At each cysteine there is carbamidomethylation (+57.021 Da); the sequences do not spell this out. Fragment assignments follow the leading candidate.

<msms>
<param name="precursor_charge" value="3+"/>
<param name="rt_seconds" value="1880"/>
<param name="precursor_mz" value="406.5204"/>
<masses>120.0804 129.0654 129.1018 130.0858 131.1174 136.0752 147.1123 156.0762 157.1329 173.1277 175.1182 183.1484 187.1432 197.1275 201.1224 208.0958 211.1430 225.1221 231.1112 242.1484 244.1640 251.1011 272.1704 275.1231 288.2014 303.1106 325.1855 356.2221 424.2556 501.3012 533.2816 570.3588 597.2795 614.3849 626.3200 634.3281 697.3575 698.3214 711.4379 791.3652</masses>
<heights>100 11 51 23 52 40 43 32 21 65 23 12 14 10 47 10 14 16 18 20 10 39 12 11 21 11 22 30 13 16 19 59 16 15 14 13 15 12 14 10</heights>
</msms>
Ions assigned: nothing assigned
Hits: unknown
Observed mass: 1216.539 Da

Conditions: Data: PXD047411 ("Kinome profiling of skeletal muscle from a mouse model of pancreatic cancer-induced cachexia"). Origin (species): Mus musculus. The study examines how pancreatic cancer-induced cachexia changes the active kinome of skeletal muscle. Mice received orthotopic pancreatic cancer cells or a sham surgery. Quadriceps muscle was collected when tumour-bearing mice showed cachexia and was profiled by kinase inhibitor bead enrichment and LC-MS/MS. Conditions of this sample: strain: C57BL/6J; material: quadriceps muscle; extract: multiplexed kinase inhibitor bead enrichment. Proteolysis: trypsin. Instrument and fragmentation method: Q Exactive HF, HCD.